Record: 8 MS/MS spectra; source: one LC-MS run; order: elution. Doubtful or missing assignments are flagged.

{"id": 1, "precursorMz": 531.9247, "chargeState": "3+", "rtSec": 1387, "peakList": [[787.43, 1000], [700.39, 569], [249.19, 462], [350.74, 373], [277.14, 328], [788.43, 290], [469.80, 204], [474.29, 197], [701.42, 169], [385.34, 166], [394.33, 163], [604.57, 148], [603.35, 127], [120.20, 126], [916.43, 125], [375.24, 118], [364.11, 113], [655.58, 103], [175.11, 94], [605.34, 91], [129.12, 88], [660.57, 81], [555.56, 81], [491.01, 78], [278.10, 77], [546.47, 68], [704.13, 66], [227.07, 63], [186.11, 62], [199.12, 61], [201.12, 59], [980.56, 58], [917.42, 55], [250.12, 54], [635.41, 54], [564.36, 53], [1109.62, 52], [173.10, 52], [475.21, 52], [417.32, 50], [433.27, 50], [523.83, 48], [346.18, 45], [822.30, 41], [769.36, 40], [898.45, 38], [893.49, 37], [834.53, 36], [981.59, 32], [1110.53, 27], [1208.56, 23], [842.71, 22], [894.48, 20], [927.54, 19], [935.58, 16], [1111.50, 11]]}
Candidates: {"ADPTVESEEAFKNR as its M+1 isotope": 0.99}
Calculated mass: 1591.7478 Da; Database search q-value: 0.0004; Protein match: Mortality factor 4-like protein 2 (MORF4L2, Q15014)
Ion assignments:
m/z 120.20: immonium F
m/z 175.11: y1
m/z 350.74: b7++
m/z 385.34: b4
m/z 417.32: y3
m/z 469.80: y12+++
m/z 491.01: y8++
m/z 555.56: y9++
m/z 564.36: y4
m/z 604.57: y10++
m/z 635.41: y5
m/z 655.58: y11++
m/z 700.39: b7
m/z 701.42: b7 M+1
m/z 704.13: y12++
m/z 893.49: y7
m/z 894.48: y7 M+1
m/z 980.56: y8
m/z 981.59: y8 M+1
m/z 1109.62: y9
m/z 1110.53: y9 M+1
m/z 1208.56: y10

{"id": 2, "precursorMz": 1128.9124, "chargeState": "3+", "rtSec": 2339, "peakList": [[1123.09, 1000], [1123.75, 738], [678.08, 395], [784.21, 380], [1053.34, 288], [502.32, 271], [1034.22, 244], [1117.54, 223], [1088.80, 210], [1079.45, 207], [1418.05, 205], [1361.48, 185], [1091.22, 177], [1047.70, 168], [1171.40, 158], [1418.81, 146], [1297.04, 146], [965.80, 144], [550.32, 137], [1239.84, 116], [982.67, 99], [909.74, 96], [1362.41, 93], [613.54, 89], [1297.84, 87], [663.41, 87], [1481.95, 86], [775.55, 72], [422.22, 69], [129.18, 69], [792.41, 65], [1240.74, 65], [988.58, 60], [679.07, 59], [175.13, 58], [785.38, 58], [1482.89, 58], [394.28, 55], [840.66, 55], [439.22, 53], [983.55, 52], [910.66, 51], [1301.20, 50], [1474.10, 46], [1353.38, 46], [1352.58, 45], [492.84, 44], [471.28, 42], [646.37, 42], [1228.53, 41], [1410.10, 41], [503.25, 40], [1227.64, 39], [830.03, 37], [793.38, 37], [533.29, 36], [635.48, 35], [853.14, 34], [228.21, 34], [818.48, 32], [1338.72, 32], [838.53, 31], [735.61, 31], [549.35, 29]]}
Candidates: {"LNGHQLENHALKVSYIPDEQIAQGPENGRR as its M+1 isotope": 0.90}
Calculated mass: 3382.7130 Da; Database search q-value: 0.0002; Protein match: Insulin-like growth factor 2 mRNA-binding protein 1 (IGF2BP1, Q9NZI8)
Ion assignments:
m/z 175.13: y1
m/z 228.21: b2
m/z 394.28: a4
m/z 422.22: b4
m/z 492.84: y9++
m/z 502.32: y4
m/z 503.25: y4 M+1
m/z 533.29: b5-NH3
m/z 550.32: b5
m/z 613.54: y11++
m/z 646.37: b6-NH3
m/z 663.41: b6
m/z 735.61: y13++
m/z 784.21: y14++
m/z 792.41: b7
m/z 793.38: b7 M+1
m/z 840.66: y15++
m/z 853.14: b15++
m/z 909.74: b16++
m/z 965.80: y17++
m/z 1034.22: y27+++
m/z 1079.45: y19++ or y10-H2O
m/z 1091.22: y29+++
m/z 1171.40: y21++
m/z 1227.64: b11
m/z 1239.84: y22++
m/z 1297.04: y23++
m/z 1338.72: b12-NH3
m/z 1361.48: y24++
m/z 1418.05: y25++
m/z 1481.95: y26++

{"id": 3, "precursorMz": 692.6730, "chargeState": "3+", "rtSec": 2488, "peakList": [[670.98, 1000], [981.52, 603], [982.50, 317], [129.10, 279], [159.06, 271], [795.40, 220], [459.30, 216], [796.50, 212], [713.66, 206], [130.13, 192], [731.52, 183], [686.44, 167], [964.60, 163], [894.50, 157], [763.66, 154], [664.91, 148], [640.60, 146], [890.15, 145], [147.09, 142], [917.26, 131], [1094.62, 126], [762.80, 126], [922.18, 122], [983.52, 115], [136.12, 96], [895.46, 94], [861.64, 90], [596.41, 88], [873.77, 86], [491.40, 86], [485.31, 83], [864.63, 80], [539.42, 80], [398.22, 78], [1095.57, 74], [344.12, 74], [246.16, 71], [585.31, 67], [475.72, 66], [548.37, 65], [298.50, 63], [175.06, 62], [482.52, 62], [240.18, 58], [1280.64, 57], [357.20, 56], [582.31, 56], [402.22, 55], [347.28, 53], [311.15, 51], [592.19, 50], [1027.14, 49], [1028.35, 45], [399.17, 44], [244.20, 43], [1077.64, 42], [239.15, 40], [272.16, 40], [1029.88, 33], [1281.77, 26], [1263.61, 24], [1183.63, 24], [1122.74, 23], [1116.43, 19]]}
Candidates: {"KQDLYM[+15.9949]WLSNSPHGPSAK as its M+1 isotope": 0.98}
Calculated mass: 2073.9942 Da; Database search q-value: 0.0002; Protein match: Ribosome biogenesis protein BRX1 homolog (BRIX1, Q8TDN6)
Ion assignments:
m/z 129.10: y1-H2O or b2++
m/z 136.12: immonium Y
m/z 147.09: y1
m/z 159.06: immonium W
m/z 239.15: b2-H2O
m/z 240.18: b2-NH3
m/z 347.28: y7++
m/z 398.22: b6++
m/z 402.22: y4
m/z 459.30: y5
m/z 485.31: b4
m/z 491.40: y10++ or b7++
m/z 582.31: b9-H2O++
m/z 596.41: y6
m/z 686.44: precursor-H2O+++
m/z 731.52: b12-H2O++
m/z 795.40: b6
m/z 894.50: y9
m/z 895.46: y9 M+1
m/z 981.52: y10 or b7
m/z 1094.62: y11 or b8
m/z 1263.61: y12-NH3
m/z 1280.64: y12
m/z 1281.77: y12 M+1

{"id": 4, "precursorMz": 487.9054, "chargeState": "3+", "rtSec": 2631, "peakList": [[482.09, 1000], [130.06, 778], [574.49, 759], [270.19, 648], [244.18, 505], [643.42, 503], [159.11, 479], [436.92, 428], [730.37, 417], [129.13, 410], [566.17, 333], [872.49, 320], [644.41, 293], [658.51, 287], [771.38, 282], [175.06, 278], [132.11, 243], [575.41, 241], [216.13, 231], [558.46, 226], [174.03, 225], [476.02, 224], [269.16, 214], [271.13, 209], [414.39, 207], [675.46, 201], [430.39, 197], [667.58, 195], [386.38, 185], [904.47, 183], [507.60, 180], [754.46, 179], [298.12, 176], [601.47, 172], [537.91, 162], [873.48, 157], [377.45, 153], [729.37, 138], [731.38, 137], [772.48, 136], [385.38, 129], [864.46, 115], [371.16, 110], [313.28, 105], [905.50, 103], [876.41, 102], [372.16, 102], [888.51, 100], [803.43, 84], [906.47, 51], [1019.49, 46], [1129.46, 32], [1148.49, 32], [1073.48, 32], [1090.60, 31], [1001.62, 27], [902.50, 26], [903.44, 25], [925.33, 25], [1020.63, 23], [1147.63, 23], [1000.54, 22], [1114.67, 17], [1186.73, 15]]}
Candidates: {"QWGW[+31.9898]TQGRWPK": 0.90}
Calculated mass: 1460.6949 Da; Precursor error: -0.4 ppm; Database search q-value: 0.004; Protein match: Large ribosomal subunit protein uL22 (RPL17, P18621)
Ion assignments:
m/z 129.13: y1-H2O
m/z 130.06: y1-NH3
m/z 159.11: immonium W
m/z 244.18: y2
m/z 298.12: b2-NH3
m/z 386.38: y6++
m/z 430.39: y3
m/z 436.92: y7++
m/z 482.09: precursor-H2O+++
m/z 574.49: y9++
m/z 643.42: y5
m/z 658.51: b10++ or y10-H2O++
m/z 667.58: y10++
m/z 754.46: y6-NH3
m/z 771.38: y6
m/z 772.48: y6 M+1
m/z 872.49: y7
m/z 873.48: y7 M+1
m/z 876.41: b7
m/z 1073.48: y8-NH3
m/z 1090.60: y8
m/z 1129.46: y9-H2O
m/z 1147.63: y9

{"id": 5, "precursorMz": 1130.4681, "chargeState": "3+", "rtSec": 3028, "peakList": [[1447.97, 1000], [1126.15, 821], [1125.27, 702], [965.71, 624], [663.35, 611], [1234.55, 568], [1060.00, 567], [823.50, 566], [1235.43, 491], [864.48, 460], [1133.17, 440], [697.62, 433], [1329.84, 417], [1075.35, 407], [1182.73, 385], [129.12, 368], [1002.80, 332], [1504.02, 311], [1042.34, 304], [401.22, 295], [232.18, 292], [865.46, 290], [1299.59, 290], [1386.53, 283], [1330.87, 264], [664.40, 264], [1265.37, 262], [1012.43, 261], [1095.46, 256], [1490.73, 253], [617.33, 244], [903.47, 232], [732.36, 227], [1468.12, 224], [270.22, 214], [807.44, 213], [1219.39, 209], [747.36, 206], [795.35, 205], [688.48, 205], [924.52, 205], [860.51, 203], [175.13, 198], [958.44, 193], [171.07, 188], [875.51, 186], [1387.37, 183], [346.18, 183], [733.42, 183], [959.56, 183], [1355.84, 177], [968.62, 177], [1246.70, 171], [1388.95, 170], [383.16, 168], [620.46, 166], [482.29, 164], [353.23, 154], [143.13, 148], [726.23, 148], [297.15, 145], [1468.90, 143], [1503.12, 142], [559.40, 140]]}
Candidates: {"GGSDGYGSGRGFGDGYN[+0.9840]GYGGGPGGGNFGGSPGYGGGR": 0.30}
Ion assignments:
m/z 175.13: y1
m/z 232.18: y2
m/z 346.18: y4
m/z 620.46: y14++
m/z 663.35: y7
m/z 697.62: y16++
m/z 732.36: y8-H2O
m/z 807.44: y9
m/z 864.48: y10 or y20++
m/z 1095.46: b25-H2O++
m/z 1133.17: b26++
m/z 1182.73: y13
m/z 1299.59: a15
m/z 1490.73: b16 or y18-NH3

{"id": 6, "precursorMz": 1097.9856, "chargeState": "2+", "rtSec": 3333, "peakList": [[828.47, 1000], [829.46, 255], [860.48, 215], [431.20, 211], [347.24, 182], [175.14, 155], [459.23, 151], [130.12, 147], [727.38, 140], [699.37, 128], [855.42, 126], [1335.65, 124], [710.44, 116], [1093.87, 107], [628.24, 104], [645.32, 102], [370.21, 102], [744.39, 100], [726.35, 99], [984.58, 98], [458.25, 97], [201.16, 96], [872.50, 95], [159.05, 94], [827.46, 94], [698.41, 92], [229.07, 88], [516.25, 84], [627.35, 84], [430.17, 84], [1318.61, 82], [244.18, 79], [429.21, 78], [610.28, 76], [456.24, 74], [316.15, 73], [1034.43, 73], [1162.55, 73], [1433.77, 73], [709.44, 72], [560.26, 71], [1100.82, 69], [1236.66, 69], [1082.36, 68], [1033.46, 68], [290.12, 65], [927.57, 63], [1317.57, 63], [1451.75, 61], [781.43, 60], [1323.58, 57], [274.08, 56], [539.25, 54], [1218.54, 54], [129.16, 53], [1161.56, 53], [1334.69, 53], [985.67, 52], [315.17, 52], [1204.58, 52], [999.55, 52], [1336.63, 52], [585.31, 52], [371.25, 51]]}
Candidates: unidentified

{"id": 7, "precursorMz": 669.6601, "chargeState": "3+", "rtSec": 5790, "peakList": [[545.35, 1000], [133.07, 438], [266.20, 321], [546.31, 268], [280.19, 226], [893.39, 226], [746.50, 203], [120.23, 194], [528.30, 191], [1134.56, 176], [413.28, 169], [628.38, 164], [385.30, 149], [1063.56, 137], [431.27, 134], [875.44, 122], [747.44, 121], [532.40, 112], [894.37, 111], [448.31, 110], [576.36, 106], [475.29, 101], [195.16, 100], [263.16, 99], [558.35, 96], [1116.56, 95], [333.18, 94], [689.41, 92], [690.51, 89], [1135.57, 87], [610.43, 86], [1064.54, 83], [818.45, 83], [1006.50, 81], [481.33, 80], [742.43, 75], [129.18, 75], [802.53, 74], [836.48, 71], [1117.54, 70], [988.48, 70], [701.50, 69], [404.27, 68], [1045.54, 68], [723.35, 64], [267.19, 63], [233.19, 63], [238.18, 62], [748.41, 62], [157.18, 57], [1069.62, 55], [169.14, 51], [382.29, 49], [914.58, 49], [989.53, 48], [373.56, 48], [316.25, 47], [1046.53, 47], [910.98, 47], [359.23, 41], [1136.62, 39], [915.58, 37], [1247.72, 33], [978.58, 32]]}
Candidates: {"FGQAATMEGIGAIGGTPPAFN": 0.99}
Calculated mass: 2005.9568 Da; Precursor error: +0.9 ppm; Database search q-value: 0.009; Protein match: Non-POU domain-containing octamer-binding protein (NONO, Q15233)
Ion assignments:
m/z 120.23: immonium F
m/z 133.07: y1
m/z 263.16: y2-NH3
m/z 280.19: y2
m/z 316.25: b3-NH3
m/z 333.18: b3
m/z 404.27: b4
m/z 431.27: y4-NH3
m/z 448.31: y4
m/z 475.29: b5
m/z 528.30: y5-NH3
m/z 532.40: b11++
m/z 545.35: y5
m/z 546.31: y5 M+1
m/z 558.35: b6-H2O
m/z 576.36: b6
m/z 628.38: y6-H2O
m/z 689.41: b7-H2O
m/z 742.43: y8-H2O
m/z 818.45: b8-H2O
m/z 836.48: b8
m/z 875.44: b9-H2O
m/z 893.39: b9
m/z 894.37: b9 M+1
m/z 988.48: b10-H2O
m/z 1006.50: b10
m/z 1045.54: b11-H2O
m/z 1063.56: b11
m/z 1064.54: b11 M+1
m/z 1116.56: b12-H2O
m/z 1134.56: b12
m/z 1135.57: b12 M+1
m/z 1247.72: b13

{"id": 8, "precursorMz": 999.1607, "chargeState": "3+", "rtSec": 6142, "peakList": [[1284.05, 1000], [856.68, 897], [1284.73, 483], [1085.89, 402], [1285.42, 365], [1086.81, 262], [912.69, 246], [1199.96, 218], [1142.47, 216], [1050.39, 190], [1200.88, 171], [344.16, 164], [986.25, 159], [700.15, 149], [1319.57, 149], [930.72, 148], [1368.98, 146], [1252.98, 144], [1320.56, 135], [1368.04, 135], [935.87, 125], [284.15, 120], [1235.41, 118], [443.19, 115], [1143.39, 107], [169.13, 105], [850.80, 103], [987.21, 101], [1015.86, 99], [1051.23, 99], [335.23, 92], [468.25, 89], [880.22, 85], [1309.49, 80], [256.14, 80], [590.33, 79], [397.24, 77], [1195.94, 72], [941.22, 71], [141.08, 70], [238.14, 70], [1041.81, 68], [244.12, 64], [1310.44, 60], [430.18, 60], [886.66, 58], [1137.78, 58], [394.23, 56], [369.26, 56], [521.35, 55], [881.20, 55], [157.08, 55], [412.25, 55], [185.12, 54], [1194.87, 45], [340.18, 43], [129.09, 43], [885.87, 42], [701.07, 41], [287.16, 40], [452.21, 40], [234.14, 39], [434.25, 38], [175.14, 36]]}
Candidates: {"SSSPAPADIAQTVQEDLRTFSW[+15.9949]ASVTSK": 0.65}
Ion assignments:
m/z 129.09: y1-H2O
m/z 157.08: b2-H2O
m/z 175.14: b2
m/z 244.12: b3-H2O
m/z 335.23: y3
m/z 412.25: b5-H2O
m/z 430.18: b5
m/z 434.25: y4
m/z 521.35: y5
m/z 700.15: y12++
m/z 885.87: y15++
m/z 935.87: y16++
m/z 941.22: y26+++
m/z 986.25: y17++
m/z 1050.39: y18++
m/z 1085.89: y19++
m/z 1142.47: y20++
m/z 1199.96: y21++
m/z 1235.41: y22++
m/z 1284.05: y23++
m/z 1285.42: y11
m/z 1319.57: y24++
m/z 1368.04: y25++

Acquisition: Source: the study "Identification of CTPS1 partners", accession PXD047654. The specimen is from Homo sapiens. The sample: strain: HEK293T; material: cells; extract: GFP-Trap immunoprecipitate, on-bead tryptic digest. Enzyme: trypsin. Tandem mass spectra were obtained on Orbitrap Fusion by means of HCD fragmentation. Low-resolution MS/MS; allow 0.5 m/z on fragment masses.